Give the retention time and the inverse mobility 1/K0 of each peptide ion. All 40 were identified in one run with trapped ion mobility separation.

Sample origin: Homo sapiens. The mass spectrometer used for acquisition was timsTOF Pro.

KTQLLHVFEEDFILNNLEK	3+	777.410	84.3	0.950
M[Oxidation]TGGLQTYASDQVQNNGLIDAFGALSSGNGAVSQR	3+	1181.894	87.8	1.121
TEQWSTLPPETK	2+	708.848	44.5	0.972
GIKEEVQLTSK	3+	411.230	30.7	0.765
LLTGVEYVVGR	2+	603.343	59.3	0.918
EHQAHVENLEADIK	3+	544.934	31.1	0.842
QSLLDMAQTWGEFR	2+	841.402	90.6	1.072
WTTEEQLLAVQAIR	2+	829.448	72.6	1.067
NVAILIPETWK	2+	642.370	75.7	0.948
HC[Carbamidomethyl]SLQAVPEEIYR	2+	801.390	46.2	1.050
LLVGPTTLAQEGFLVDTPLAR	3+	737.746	98.2	1.002
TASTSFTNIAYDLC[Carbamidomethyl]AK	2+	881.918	68.1	1.148
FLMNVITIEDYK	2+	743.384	81.0	1.013
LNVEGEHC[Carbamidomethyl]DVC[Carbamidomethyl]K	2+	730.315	25.3	1.004
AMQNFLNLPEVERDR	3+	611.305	64.8	0.902
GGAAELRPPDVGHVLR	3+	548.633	48.1	0.860
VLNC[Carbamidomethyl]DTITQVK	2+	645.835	40.5	0.959
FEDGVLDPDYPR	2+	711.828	56.7	1.012
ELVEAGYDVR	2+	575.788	41.8	0.898
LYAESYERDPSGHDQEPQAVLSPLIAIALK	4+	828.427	89.4	1.044
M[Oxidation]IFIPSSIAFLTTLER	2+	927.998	103.6	1.133
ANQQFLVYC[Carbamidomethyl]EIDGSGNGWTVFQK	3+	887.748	87.2	1.006
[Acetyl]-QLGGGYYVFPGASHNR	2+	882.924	46.9	1.077
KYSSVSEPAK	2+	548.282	11.9	0.883
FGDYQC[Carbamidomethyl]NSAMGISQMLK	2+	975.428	69.6	1.139
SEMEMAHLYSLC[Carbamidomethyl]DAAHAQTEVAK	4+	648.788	57.2	0.963
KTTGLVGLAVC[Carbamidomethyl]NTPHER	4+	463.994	38.4	0.798
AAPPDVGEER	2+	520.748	23.7	0.870
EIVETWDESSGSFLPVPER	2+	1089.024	80.8	1.184
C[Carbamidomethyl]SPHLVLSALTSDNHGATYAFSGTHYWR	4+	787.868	67.4	1.021
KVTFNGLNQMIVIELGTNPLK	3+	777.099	92.2	1.025
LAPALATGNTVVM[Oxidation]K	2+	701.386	43.9	1.018
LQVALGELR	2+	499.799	54.8	0.855
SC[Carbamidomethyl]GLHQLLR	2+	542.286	31.3	0.899
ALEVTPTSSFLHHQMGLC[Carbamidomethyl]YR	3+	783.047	60.7	1.018
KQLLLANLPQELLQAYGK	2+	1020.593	91.1	1.229
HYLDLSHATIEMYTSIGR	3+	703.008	71.1	0.912
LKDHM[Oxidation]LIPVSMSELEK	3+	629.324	55.8	0.874
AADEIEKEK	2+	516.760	4.1	0.853
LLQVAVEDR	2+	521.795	42.0	0.885